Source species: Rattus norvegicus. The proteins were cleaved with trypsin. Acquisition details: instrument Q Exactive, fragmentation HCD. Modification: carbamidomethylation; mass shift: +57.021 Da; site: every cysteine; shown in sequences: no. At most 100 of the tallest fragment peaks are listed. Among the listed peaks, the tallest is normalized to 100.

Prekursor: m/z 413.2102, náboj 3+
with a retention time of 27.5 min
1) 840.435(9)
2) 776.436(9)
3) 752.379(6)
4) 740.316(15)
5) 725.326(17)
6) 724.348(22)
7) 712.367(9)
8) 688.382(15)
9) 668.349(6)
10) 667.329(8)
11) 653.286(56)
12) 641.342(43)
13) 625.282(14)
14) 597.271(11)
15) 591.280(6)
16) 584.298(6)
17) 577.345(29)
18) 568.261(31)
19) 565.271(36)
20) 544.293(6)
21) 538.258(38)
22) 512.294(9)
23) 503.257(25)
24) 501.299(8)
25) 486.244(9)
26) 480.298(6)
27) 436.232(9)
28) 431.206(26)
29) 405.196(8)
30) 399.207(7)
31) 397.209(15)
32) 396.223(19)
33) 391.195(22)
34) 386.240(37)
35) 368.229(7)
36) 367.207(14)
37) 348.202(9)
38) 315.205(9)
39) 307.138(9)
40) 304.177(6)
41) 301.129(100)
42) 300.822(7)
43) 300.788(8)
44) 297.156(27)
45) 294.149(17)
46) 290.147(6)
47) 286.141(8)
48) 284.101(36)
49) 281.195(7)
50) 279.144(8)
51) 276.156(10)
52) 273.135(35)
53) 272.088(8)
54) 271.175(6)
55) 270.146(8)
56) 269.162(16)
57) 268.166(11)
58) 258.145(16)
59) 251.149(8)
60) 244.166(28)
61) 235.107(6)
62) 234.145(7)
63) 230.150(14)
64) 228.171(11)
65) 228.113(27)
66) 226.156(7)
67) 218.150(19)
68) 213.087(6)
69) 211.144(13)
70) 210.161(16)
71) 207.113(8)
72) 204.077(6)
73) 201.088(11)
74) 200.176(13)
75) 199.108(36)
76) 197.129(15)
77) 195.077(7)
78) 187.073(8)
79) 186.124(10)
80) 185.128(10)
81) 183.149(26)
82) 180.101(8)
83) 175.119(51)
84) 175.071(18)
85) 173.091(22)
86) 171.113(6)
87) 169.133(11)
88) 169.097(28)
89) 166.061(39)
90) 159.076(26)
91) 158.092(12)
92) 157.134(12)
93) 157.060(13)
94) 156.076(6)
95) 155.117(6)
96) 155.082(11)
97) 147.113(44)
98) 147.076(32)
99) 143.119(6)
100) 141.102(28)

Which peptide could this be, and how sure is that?
YHPAQPLHM(+15.99)K (confidence 99%)

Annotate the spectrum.
y1 147.113
y2-CH4SO 230.150
a2 273.135
y2 294.149
b2 301.129
y3-CH4SO 367.207
y3 431.206
y4 544.293
y5-CH4SO 577.345
b5 597.271
y5 641.342
y6-NH3 752.379
y7-CH4SO 776.436
y7 840.435
Probably co-isolated: TGVYEEK/2 at m/z 413.20, with b2 159.076, b3 258.145, y2 276.156, y3 405.196, y4 568.261, y5 667.329, y6 724.348